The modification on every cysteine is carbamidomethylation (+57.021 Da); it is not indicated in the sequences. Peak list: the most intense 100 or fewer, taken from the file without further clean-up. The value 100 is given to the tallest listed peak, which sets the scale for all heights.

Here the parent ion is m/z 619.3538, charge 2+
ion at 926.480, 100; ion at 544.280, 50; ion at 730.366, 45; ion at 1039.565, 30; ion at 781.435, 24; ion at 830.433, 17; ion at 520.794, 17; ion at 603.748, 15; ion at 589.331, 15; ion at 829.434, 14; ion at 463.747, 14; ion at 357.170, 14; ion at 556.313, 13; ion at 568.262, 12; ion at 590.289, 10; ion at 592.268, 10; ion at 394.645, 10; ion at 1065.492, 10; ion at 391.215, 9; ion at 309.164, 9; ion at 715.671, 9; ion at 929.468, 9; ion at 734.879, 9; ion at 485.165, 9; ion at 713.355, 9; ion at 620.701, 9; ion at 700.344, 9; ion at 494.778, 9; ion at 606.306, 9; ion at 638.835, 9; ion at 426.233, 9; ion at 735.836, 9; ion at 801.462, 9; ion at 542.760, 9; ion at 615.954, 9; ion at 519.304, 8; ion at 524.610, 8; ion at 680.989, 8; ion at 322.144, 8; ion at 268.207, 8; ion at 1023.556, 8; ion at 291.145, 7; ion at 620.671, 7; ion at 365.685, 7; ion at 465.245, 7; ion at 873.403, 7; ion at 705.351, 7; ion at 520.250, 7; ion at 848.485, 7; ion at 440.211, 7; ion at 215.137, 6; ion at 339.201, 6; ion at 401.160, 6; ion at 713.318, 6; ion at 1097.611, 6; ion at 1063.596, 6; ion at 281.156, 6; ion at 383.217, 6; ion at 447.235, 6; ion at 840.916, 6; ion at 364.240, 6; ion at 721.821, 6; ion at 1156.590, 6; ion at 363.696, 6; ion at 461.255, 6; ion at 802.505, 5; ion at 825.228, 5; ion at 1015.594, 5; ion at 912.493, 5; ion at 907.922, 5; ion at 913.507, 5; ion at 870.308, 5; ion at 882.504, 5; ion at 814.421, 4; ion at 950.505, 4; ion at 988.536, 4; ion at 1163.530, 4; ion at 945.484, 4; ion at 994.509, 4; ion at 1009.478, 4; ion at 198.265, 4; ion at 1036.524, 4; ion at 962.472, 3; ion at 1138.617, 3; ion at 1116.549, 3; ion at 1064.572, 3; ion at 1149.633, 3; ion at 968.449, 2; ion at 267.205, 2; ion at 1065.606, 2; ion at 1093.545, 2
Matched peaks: y4+ at 447.235, y5+ at 544.280, y6+ at 730.366, y6++ at 365.685, y7+ at 829.434, y8+ at 926.480, y8++ at 463.747, y9+ at 1039.565, y10+ at 1138.617, b10+ at 1063.596, y6-NH3++ at 357.170
What it could be:
  VVLPVWPSQGR (99%)
Modified residues: none | Calculated monoisotopic mass: 1236.6979 Da | Precursor error: -3.9 ppm | Explained intensity: 33% | Bonds covered: 8 of 10 | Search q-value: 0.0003 | Neutral mass: 1236.693 Da | Stretches of unproven order: S8-G10

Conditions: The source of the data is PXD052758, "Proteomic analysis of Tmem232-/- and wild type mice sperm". Sample species: Mus musculus. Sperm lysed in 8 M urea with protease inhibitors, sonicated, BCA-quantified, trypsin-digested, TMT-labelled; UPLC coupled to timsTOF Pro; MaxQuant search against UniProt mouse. Sample conditions: material: sperm from caudal epididymis; time: 8 weeks old; multiplexed genotypes: Tmem232 knockout and wild type. Protein digestion was performed with trypsin. Spectra were acquired on timsTOF Pro. The software merged each recognised isotope cluster into one peak at charge 1.